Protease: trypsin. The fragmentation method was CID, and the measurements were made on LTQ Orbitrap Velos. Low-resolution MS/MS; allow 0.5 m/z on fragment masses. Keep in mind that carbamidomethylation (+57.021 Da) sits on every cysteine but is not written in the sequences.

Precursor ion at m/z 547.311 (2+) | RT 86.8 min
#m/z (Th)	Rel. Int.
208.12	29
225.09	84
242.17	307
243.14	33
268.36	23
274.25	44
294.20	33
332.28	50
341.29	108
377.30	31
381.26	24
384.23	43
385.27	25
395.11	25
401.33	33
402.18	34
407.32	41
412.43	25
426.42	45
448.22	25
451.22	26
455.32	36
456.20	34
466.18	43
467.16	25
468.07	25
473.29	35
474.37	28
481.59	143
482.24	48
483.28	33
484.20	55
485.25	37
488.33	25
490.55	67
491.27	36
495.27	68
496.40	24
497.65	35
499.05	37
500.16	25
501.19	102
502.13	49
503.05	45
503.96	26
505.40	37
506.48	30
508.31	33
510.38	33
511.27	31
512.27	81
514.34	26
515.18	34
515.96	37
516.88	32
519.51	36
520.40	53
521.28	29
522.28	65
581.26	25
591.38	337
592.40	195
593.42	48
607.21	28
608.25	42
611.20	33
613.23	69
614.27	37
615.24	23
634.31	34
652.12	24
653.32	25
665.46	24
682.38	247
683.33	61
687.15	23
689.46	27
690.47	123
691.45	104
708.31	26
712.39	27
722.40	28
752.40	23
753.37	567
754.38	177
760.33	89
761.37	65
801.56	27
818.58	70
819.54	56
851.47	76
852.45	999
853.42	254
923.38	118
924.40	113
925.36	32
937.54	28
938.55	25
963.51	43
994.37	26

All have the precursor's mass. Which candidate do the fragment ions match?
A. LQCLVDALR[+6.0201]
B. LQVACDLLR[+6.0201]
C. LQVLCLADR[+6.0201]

Candidate B, LQVACDLLR[+6.0201]. Matched b and y ion counts: 8 for A, 13 for B and 8 for C.

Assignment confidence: 0.99
Matched peaks:
| m/z | ion |
|---|---|
| 225.09 | b2-NH3 |
| 242.17 | b2 |
| 294.20 | y2 |
| 341.29 | b3 |
| 407.32 | y3 |
| 522.28 | y4 |
| 682.38 | y5 |
| 683.33 | y5+i |
| 753.37 | y6 |
| 754.38 | y6+i |
| 852.45 | y7 |
| 853.42 | y7+i |
| 963.51 | y8-NH3 |